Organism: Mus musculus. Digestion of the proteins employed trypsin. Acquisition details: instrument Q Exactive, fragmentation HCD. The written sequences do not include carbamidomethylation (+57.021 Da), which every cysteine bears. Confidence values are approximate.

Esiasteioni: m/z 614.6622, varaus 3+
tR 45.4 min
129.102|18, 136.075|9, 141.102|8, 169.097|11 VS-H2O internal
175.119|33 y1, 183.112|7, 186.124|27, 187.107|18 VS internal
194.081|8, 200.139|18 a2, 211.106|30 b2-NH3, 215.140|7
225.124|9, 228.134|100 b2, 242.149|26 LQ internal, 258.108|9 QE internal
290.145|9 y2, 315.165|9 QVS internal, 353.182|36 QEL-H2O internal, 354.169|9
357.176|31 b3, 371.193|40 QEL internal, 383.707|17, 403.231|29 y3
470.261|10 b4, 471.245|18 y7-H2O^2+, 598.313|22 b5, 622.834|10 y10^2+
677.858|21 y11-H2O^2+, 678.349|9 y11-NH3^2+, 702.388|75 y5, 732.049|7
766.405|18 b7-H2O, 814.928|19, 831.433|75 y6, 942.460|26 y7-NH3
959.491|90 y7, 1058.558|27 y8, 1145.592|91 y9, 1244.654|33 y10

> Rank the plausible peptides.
{"VQELQVSVQEGK[GG]LDR": 0.99}

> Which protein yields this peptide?
Caspase recruitment domain-containing protein 9 (Card9, A2AIV8), residues 261 to 275.

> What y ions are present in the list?
y1, y2, y3, y5, y6, y7, y8, y9 and y10.

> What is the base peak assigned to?
m/z 228.134: b2, the first 2 residues (VQ), charge 1+.

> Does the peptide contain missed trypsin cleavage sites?
Count: 0.